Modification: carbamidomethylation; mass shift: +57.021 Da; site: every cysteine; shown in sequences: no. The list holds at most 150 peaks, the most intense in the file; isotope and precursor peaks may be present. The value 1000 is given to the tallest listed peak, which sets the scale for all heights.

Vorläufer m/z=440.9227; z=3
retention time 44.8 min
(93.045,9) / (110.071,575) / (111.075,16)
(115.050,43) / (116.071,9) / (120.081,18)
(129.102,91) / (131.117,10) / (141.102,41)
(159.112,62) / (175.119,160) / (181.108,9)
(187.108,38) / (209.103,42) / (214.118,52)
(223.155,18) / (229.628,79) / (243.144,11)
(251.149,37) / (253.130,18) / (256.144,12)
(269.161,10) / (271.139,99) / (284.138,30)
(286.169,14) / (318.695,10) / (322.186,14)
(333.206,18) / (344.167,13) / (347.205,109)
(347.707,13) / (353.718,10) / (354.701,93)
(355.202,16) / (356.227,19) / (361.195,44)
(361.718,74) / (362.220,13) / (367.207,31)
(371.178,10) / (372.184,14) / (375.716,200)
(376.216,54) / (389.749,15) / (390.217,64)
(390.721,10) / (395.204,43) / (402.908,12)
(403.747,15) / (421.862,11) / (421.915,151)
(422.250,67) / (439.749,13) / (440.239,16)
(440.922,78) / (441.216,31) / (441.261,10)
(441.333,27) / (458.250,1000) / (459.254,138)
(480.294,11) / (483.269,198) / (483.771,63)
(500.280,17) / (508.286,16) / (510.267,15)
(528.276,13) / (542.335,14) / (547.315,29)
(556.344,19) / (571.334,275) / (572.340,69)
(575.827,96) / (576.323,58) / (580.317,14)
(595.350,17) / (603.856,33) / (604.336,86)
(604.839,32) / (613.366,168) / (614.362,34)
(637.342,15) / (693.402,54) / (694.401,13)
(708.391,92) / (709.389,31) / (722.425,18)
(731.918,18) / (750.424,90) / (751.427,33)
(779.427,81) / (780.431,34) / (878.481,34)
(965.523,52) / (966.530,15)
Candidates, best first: {"LK(gg)SVAHLPWR": "very high, 99%"}
Chemical formula: C61H97N19O14
Bonds covered: 9 of 9
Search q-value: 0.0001
Observed mass: 1319.746 Da
Residues the ladder does not order: none
Fragment ions:
y1 +R: 175.12
y2 +W: 361.20
y3 +P: 458.25
y3^2: 229.63
y4 +L: 571.33
y4^2: 286.17
y5 +H: 708.39
y5^2: 354.70
y6 +A: 779.43
y6^2: 390.22
y7 +V: 878.48
y8 +S: 965.52
y8^2: 483.27
y9^2 +K(gg): 604.34
b2 +LK(gg): 356.23
b4 +SV: 542.34
b5 +A: 613.37
b6 +H: 750.42
b6^2: 375.72
y2-17: 344.17
y3-18: 440.24
b5-18: 595.35
b6-17^2: 367.21
a6: 722.43
parent^3: 440.92
SV-28 internal: 159.11
AH-28 internal: 181.11
SV internal: 187.11
AH internal: 209.10
HL-28 internal: 223.16
HL internal: 251.15
PW-28 internal: 256.14
PW internal: 284.14
AHL internal: 322.19
SVAH internal: 395.20
K(gg)SVA internal: 500.28
H immonium: 110.07
H immonium M+1: 111.08
y5^2 M+1: 355.20
b6^2 M+1: 376.22
y6^2 M+1: 390.72
parent^3 M+1: 441.26
y3 M+1: 459.25
y8^2 M+1: 483.77
y4 M+1: 572.34
y9^2 M+1: 604.84
y5 M+1: 709.39
b6 M+1: 751.43
y6 M+1: 780.43
y8 M+1: 966.53

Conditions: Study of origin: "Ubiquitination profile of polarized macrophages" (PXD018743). The sample was sourced from Mus musculus. Sample details: material: macrophages; treatment: vehicle (PBS); extract: K-ε-GG ubiquitin remnant peptide enrichment. The protease here was trypsin. Acquisition: HCD on Q Exactive.